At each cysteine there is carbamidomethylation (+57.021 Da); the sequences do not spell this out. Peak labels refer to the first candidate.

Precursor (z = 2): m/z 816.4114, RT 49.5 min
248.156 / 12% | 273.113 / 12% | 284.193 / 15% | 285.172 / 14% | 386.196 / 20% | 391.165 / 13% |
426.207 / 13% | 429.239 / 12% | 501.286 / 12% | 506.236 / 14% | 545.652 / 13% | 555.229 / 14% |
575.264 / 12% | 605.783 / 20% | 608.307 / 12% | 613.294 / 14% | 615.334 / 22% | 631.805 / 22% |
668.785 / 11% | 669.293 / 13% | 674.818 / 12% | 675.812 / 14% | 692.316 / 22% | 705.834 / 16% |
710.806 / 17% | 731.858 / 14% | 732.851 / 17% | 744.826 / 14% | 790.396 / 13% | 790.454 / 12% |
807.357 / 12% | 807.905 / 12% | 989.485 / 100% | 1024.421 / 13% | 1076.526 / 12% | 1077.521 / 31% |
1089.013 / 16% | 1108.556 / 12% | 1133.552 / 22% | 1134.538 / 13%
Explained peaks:
248.156 → y2 +TK
506.236 → y4 +EE
692.316 → y5 +W
989.485 → y8 +PLS
1076.526 → y9 +S
1133.552 → y10 +G
674.818 → y12++ +SQ
284.193 → b3 +GLL
1108.556 → b11-H2O
807.905 → precursor-NH3++
613.294 → internal-PLSWE
Peptide matches: {"GLLSQGSPLSWEETK": 0.99}
Formula: C72H114N18O25
Monoisotopic mass: 1630.8203 Da
Share of listed intensity explained: 36%
Cleavages seen: 7 of 14
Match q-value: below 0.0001
Measured neutral mass: 1630.808 Da
Residues the ladder does not order: G1-L3, S4-Q5, P8-S10, T14-K15

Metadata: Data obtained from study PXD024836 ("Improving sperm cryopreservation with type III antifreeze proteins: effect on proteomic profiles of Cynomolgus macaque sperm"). Digestion protease: trypsin. The instrument used was timsTOF Pro.